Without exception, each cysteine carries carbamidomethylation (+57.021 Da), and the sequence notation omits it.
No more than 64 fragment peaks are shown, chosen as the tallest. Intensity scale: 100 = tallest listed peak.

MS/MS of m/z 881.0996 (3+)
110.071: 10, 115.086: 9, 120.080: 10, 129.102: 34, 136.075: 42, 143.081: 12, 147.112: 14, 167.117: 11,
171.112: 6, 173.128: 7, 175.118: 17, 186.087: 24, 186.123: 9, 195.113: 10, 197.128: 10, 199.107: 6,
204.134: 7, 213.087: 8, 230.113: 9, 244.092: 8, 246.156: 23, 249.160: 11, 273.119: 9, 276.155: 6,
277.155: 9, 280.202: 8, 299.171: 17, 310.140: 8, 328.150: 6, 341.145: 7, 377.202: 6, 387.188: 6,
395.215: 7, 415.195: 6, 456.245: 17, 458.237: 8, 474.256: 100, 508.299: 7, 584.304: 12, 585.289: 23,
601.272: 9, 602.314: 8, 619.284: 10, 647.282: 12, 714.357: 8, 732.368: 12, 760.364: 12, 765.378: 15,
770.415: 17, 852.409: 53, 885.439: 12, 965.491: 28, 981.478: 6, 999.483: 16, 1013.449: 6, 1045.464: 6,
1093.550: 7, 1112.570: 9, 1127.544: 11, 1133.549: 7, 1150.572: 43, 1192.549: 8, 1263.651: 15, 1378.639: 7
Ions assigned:
147.112: y1
276.155: y2
377.202: y3
474.256: y4
602.314: y5
765.378: y6
852.409: y7
965.491: y8
1093.550: y9
1150.572: y10
1263.651: y11
143.081: b2
230.113: b3
415.195: b5
619.284: b7
732.368: b8
1192.549: b12
1378.639: b14
129.102: y1-H2O
456.245: y4-H2O
584.304: y5-H2O
585.289: y5-NH3
1133.549: y10-NH3
601.272: b7-H2O
714.357: b8-H2O
115.086: a2
171.112: internal IG
186.087: internal GQ
186.123: internal GK
199.107: internal PT
273.119: internal SGQ
299.171: internal IGQ
310.140: internal PTE-H2O
328.150: internal PTE
120.080: Imm-F
136.075: Imm-Y
Leading candidate: AASGQGFIGKDCSVIGQLSYQPTEK
Chance of being right: 50%
Competing matches: AASGQGFIGKDCSVIGQISYQPTEK - 50%
Mass alone cannot separate the I and L versions.
Measured neutral mass: 2640.277 Da

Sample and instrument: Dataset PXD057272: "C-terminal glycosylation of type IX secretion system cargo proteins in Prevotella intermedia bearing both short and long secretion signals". The sample analysed here came from Prevotella intermedia ATCC 25611 = DSM 20706. Sample conditions: strain: ATCC 25611; medium: brain-heart infusion and tryptic soy broth with hemin, vitamin K and cysteine; time: 24 h growth. Digestion was done with trypsin. MS used: Orbitrap Fusion Lumos.